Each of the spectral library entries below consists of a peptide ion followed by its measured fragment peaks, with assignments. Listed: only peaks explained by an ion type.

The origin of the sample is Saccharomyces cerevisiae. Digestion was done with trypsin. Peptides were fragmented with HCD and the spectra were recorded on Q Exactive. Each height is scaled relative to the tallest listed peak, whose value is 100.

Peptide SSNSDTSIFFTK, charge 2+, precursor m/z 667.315
120.08 58 imm F
129.10 61 y1-H2O
130.09 44 y1-NH3
147.08 84 a2
147.11 70 y1
157.06 33 b2-H2O
173.13 11 int SI-CO
174.09 26 int SN-CO
175.07 78 b2
184.07 17 int SN-H2O
201.12 14 int SI
202.08 61 int SN
217.08 11 int DT
230.15 20 y2-H2O
248.16 91 y2
249.12 7 int FT
267.15 11 int FF-CO
271.10 14 b3-H2O
289.11 16 b3
295.14 16 int FF
317.11 7 int NSD
358.14 14 b4-H2O
376.15 7 b4
395.23 100 y3
542.30 96 y4
655.38 24 y5
742.42 47 y6
843.47 69 y7
940.47 7 y8-H2O
958.48 47 y8
1045.51 50 y9
1142.52 12 y10-NH3
1159.56 19 y10
Assignment confidence: 99%

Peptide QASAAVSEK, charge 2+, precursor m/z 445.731
72.08 15 imm V
84.04 27 imm E-H2O
84.08 34 imm K-NH3
101.07 26 a1
102.05 19 imm E
129.10 56 y1-H2O
130.09 41 y1-NH3
131.08 30 int AS-CO
143.12 7 int AV-CO
147.11 74 y1
159.08 29 int AS
171.11 6 int AV
172.11 40 a2
182.09 40 b2-H2O
183.07 26 b2-NH3
189.09 6 int SE-CO
200.10 18 b2
217.08 8 int SE
230.11 20 int ASA
258.14 29 y2-H2O
269.12 7 b3-H2O
270.11 25 b3-NH3
276.16 20 y2
340.16 12 b4-H2O
341.14 42 b4-NH3
345.17 7 y3-H2O
363.19 91 y3
411.20 33 b5-H2O
412.19 16 b5-NH3
436.73 100 p-H2O 2+
437.22 60 p-NH3 2+
462.25 56 y4
510.27 18 b6-H2O
533.29 74 y5
597.30 7 b7-H2O
604.33 22 y6
691.37 41 y7
726.33 5 b8-H2O
762.40 7 y8
Assignment confidence: 99%